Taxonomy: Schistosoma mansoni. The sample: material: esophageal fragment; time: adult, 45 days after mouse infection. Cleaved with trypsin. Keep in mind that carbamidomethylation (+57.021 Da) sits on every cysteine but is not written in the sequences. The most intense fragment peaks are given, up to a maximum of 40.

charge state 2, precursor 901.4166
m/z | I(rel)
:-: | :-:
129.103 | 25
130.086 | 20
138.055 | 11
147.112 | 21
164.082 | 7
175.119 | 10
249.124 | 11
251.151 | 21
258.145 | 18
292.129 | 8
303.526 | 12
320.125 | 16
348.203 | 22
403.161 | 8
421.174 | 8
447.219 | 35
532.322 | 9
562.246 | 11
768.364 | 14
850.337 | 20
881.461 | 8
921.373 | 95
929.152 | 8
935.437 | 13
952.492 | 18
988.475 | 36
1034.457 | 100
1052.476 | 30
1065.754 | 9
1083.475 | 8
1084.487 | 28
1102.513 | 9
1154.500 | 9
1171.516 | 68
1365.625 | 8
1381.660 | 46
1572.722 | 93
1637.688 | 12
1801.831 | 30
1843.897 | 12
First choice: N[Deamidated]GFTPLHLACQDGNEK
Match confidence: 0.98
Mods: deamidation on N1; Chemical formula: C76H116N22O27S; Calculated mass: 1800.8101 Da; Precursor error: +4.7 ppm; Share of listed intensity explained: 66%; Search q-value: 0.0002; Observed mass: 1800.819 Da
Annotation: 129.103 -> y1-H2O, 130.086 -> y1-NH3, 147.112 -> y1, 249.124 -> internal FT, 251.151 -> internal LH, 258.145 -> y2-H2O, 292.129 -> a3, 320.125 -> b3, 348.203 -> internal PLH, 403.161 -> b4-H2O, 421.174 -> b4, 447.219 -> y4, 532.322 -> internal PLHLA, 562.246 -> y5, 768.364 -> b7, 850.337 -> y7, 881.461 -> b8, 921.373 -> y8, 952.492 -> b9, 1034.457 -> y9, 1154.500 -> y10-NH3, 1171.516 -> y10, 1381.660 -> y12, 1637.688 -> b15-H2O